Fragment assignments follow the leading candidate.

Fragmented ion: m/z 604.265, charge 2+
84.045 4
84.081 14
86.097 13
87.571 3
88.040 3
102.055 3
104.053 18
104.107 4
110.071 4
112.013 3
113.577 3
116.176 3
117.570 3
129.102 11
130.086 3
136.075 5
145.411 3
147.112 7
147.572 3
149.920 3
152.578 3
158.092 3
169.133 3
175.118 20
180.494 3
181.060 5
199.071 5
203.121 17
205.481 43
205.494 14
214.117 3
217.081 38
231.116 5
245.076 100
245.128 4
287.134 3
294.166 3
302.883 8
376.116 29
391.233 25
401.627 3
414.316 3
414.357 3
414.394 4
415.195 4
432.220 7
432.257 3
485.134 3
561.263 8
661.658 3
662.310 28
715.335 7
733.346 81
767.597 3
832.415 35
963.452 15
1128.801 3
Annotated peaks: y_1+ (175.12); y_3+ (432.22); y_4+ (561.26); y_5+ (662.31); y_6+ (733.35); y_7+ (832.42); y_8+ (963.45); b_2+ (245.08); b_3+ (376.12); y_1-NH3+ (158.09); y_2-NH3+ (287.13); y_3-NH3+ (415.20); y_6-H2O+ (715.34); a_1+ (88.04); a_2+ (217.08); internal MV-CO (203.12); internal MV (231.12); immonium E-H2O (84.05); immonium E (102.06); immonium M (104.05)
Potential peptides:
  DEMVATEQER | high
Backbone bonds with an ion: 7 of 9
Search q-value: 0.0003
Organism: Mus musculus
Neutral mass: 1206.515 Da
Order taken from the database: D1-E2, Q8-E9

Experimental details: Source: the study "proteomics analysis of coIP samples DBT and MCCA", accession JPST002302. The biological source of the sample is Mus musculus. Sample details: genotype: wild type; treatment: IgG control pull-down. Digestion was done with trypsin. Recorded with HCD fragmentation (instrument: Q Exactive).